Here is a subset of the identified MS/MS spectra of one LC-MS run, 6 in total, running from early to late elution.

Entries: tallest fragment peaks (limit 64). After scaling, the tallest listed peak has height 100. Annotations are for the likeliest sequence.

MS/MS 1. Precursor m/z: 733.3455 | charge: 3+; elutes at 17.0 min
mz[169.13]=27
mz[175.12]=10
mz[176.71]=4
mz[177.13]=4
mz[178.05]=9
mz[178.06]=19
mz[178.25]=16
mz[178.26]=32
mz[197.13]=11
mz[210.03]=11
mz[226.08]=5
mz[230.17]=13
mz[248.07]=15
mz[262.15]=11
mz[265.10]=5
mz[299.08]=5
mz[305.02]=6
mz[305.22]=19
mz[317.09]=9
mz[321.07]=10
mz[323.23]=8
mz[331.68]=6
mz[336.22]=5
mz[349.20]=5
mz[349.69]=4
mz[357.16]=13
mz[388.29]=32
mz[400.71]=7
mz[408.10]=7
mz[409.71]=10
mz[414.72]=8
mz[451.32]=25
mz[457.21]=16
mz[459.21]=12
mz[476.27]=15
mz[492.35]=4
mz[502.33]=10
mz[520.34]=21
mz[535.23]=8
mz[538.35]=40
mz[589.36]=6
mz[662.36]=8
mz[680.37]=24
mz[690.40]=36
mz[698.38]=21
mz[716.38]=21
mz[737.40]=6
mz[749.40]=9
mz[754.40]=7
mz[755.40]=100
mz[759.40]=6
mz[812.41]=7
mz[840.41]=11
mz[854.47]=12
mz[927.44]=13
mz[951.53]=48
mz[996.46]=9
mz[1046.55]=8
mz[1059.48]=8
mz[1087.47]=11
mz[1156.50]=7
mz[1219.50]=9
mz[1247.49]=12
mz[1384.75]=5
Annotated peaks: 169.13 internal-PV-CO, 197.13 internal-PV, 248.07 internal-SC(cam), 305.22 tag ion, 321.07 internal-C(cam)C(cam), 331.68 b3-H2O++, 349.69 y3++, 357.16 internal-C(cam)PV, 408.10 internal-SC(cam)C(cam), 451.32 y1, 476.27 y6++, 492.35 a2, 502.33 b2-H2O, 520.34 b2, 535.23 b6-H2O++, 538.35 y2, 662.36 b3-H2O, 680.37 b3, 698.38 y3, 737.40 y4-H2O, 755.40 y4, 812.41 a4, 840.41 b4, 854.47 y5, 927.44 b5, 951.53 y6, 1059.48 a6, 1087.47 b6, 1219.50 a7, 1247.49 b7
Peptide matches: {"K(tmtpro)SC(cam)C(cam)SC(cam)C(cam)PVGC(cam)SK(tmtpro)": "95%"}
Modified residues: a TMTpro tag on K1, carbamidomethylation on C3, carbamidomethylation on C4, carbamidomethylation on C6, carbamidomethylation on C7, carbamidomethylation on C11 and a TMTpro tag on K13; Chemical formula: C74[13C]14H150N22[15N]4O28S5; Precursor error: +3.6 ppm; Explained intensity: 58%; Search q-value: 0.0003

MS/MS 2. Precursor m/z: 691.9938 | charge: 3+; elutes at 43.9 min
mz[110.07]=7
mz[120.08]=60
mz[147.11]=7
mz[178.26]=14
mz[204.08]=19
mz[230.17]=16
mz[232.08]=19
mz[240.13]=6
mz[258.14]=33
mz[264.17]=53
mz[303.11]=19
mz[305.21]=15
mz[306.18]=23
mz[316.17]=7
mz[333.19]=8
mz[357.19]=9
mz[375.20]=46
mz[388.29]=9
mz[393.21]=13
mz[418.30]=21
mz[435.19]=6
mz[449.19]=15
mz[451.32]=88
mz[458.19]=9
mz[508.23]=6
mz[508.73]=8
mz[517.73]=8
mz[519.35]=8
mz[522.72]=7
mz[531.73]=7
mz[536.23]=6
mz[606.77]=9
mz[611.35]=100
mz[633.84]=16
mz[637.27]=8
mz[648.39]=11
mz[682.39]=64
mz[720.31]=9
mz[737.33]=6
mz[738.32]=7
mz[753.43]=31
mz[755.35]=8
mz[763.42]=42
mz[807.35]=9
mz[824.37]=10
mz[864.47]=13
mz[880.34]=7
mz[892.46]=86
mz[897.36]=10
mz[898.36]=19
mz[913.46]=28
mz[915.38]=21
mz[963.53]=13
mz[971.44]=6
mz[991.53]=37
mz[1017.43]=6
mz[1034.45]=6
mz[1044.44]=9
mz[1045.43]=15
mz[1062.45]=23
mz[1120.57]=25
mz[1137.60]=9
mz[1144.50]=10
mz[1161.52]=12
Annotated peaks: 110.07 imm(H), 120.08 imm(F), 204.08 internal-C(cam)A-CO, 232.08 internal-C(cam)A, 303.11 internal-C(cam)AA, 305.21 tag ion, 306.18 y2++, 449.19 b7-H2O++, 451.32 y1, 458.19 b7++, 522.72 b8-H2O++, 531.73 b8++, 536.23 b4-NH3, 611.35 y2, 637.27 b5-NH3, 682.39 y3, 737.33 b6-H2O, 738.32 b6-NH3, 753.43 y4, 755.35 b6, 897.36 b7-H2O, 898.36 b7-NH3, 913.46 y5, 915.38 b7, 1034.45 a8, 1044.44 b8-H2O, 1045.43 b8-NH3, 1062.45 b8, 1161.52 b9
Peptide matches: {"QTWHTTC(cam)FVC(cam)AAC(cam)K(tmtpro)": "99%"}
Modified residues: carbamidomethylation on C7, carbamidomethylation on C10, carbamidomethylation on C13 and a TMTpro tag on K14; Chemical formula: C83[13C]7H137N23[15N]2O25S3; Precursor error: +2.0 ppm; Explained intensity: 53%; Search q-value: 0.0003

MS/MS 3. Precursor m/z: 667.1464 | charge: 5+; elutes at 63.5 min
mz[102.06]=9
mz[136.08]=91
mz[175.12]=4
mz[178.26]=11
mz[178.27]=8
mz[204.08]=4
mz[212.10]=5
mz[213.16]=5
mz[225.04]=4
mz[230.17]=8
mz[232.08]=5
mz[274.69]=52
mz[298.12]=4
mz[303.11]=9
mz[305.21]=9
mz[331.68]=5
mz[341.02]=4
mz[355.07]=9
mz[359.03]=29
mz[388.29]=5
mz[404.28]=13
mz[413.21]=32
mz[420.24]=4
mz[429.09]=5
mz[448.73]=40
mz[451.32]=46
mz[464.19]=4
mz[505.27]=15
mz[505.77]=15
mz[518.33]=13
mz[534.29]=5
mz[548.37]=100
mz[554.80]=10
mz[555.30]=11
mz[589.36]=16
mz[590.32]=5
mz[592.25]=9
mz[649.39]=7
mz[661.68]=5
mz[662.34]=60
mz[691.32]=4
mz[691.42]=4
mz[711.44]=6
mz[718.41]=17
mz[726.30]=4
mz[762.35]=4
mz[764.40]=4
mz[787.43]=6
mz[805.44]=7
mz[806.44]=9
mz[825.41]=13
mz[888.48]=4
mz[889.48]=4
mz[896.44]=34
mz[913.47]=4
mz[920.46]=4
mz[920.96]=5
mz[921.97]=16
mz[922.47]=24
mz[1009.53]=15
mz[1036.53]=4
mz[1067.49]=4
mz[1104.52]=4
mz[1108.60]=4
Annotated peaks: 102.06 imm(E), 136.08 imm(Y), 204.08 internal-AC(cam)-CO, 213.16 internal-LV, 232.08 internal-AC(cam), 274.69 y2++, 303.11 internal-AAC(cam), 305.21 tag ion, 420.24 b1, 451.32 y1, 534.29 b3, 548.37 y2, 555.30 y12+++, 662.34 b4, 711.44 y3, 825.41 b5, 896.44 b6, 1009.53 b7, 1108.60 b8
Peptide matches: {"(tmtpro)-DGGQYALVAAC(cam)AAGGQGHAM(ox)IVEAYPK(tmtpro) picked at isotope +2": "85%", "something else": "15%"}
Modified residues: a TMTpro tag on the N-terminus, carbamidomethylation on C11, oxidation on M20 and a TMTpro tag on K27; Chemical formula: C133[13C]14H231N35[15N]4O44S2; Explained intensity: 54%; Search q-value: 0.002

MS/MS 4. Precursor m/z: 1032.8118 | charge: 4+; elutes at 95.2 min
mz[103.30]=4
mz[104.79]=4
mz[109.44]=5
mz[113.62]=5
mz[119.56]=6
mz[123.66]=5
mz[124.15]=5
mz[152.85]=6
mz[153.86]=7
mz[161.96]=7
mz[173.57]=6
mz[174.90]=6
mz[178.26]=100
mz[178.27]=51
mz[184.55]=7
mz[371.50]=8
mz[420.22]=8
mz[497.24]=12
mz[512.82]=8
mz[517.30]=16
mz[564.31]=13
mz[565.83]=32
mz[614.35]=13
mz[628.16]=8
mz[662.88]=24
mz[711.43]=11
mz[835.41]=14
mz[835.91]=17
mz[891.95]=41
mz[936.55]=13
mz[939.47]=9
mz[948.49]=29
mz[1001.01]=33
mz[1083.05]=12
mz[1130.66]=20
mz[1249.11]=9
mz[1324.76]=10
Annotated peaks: 420.22 internal-PPPGA, 497.24 internal-PGDVQ, 517.30 y7++, 564.31 b2, 565.83 y8++, 614.35 y9++, 662.88 y10++, 711.43 y3, 835.41 b12++, 835.91 b12++ iso1, 891.95 b13++, 936.55 y6, 939.47 b14-H2O++, 948.49 b14++, 1083.05 b17++, 1130.66 y8, 1324.76 y10
Peptide matches: {"(tmtpro)-MQVAEGPWAHEELLPGDVQQALVPPPPPGAPYK(tmtpro) picked at isotope +1": "85%", "something else": "15%"}
Modified residues: a TMTpro tag on the N-terminus and a TMTpro tag on K33; Chemical formula: C178[13C]14H294N42[15N]4O52S; Explained intensity: 50%; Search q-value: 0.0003

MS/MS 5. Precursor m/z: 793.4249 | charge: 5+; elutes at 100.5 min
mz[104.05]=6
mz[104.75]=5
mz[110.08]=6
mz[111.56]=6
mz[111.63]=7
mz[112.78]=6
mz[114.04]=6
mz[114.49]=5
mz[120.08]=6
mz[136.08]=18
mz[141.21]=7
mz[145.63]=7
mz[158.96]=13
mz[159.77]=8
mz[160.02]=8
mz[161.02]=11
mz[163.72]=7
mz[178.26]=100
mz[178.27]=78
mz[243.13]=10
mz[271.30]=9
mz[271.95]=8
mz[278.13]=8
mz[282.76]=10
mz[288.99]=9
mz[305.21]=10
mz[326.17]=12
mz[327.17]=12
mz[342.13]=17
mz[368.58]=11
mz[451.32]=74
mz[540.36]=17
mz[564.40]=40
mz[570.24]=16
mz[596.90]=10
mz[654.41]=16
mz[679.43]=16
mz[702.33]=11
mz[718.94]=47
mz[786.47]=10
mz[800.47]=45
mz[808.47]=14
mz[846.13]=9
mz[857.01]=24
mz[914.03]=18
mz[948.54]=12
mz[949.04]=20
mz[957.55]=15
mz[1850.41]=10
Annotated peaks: 104.05 imm(M), 136.08 imm(Y), 243.13 internal-EI, 305.21 tag ion, 326.17 internal-LPD, 342.13 internal-PDE, 451.32 y1, 540.36 b4++, 564.40 y2, 570.24 internal-PDEID, 596.90 b5++, 654.41 b6++, 679.43 y3, 718.94 b7++, 800.47 b8++, 808.47 y4, 857.01 b9++, 914.03 b10++, 948.54 b11-H2O++, 949.04 b11-NH3++, 957.55 b11++
Peptide matches: {"(tmtpro)-TLQK(tmtpro)LDEYLNSPLPDEIDENSMEDIK(tmtpro) picked at isotope +1": "85%", "something else": "15%"}
Modified residues: a TMTpro tag on the N-terminus, a TMTpro tag on K4 and a TMTpro tag on K26; Chemical formula: C155[13C]21H284N34[15N]6O59S; Explained intensity: 54%; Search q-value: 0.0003

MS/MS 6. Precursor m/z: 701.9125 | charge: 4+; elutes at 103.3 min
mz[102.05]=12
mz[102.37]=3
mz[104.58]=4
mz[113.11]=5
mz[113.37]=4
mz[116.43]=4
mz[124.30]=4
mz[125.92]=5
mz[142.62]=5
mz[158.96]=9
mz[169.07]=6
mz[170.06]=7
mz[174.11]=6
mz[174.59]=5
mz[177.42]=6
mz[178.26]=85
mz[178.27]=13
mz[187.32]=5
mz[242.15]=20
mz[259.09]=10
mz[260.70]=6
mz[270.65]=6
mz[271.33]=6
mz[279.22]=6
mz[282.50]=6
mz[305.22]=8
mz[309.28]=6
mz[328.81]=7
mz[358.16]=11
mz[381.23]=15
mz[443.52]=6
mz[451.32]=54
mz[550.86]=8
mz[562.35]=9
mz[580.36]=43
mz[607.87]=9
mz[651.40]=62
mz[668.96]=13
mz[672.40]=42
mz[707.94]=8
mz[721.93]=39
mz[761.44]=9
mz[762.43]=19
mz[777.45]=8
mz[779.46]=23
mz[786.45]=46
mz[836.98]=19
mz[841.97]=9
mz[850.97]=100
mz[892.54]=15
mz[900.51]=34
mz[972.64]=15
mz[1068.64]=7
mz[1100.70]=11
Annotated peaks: 102.05 imm(E), 242.15 internal-LQ, 259.09 internal-EE, 305.22 tag ion, 358.16 internal-EVE, 381.23 y4-H2O++, 451.32 y1, 550.86 b7++, 562.35 y2-H2O, 580.36 y2, 607.87 b9++, 651.40 y3, 672.40 b10++, 721.93 b11++, 761.44 y4-H2O, 762.43 y4-NH3, 777.45 b12-H2O++, 779.46 y4, 786.45 b12++, 841.97 b13-H2O++, 850.97 b13++, 892.54 y5, 900.51 b14++, 972.64 b6, 1100.70 b7
Peptide matches: {"(tmtpro)-KLEALLQGGEVEEVILQAEK(tmtpro)": "98%"}
Modified residues: a TMTpro tag on the N-terminus and a TMTpro tag on K20; Chemical formula: C113[13C]14H216N26[15N]4O39; Precursor error: +0.6 ppm; Explained intensity: 70%

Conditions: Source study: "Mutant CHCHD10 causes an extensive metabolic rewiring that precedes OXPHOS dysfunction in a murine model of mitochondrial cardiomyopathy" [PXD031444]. Taxon: Mus musculus. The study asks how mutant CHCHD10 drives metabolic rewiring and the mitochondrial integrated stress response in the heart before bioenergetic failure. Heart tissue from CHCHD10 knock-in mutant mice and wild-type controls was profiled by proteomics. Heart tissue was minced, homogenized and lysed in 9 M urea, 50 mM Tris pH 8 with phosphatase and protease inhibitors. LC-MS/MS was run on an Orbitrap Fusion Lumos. Proteins were digested with trypsin. Instrument: Orbitrap Fusion Lumos, HCD.